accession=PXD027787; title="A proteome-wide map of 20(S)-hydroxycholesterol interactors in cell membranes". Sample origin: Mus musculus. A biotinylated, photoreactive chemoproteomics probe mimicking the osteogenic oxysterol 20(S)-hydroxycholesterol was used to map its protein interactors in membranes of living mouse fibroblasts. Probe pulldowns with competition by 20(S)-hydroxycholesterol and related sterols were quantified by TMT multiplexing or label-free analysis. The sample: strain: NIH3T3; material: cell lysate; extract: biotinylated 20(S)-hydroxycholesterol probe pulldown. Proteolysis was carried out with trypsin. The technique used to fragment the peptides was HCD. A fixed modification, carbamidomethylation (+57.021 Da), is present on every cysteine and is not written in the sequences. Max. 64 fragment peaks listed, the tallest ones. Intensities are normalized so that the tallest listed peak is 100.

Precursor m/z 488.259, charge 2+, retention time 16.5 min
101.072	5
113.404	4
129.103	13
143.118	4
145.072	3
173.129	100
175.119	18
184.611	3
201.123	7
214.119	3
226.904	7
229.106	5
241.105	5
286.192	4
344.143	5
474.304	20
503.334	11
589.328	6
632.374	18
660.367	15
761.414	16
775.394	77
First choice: TVDADVLSR
Probability: 99%
Formula: C40H70N12O16; Calculated monoisotopic mass: 974.5033 Da; Backbone bonds with an ion: 5 of 8; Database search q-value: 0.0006; Protein: BOS complex subunit NCLN (Ncln, Q8VCM8); Location: 74-82; Organism: Mus musculus; Precursor neutral mass: 974.503 Da; Order not fixed by the main ion series: T1-V2, V6-S8
Interpreted peaks: a2 at 173.129, y1 at 175.119, b2 at 201.123, y4 at 474.304, y5 at 589.328, y6 at 660.367, y7 at 775.394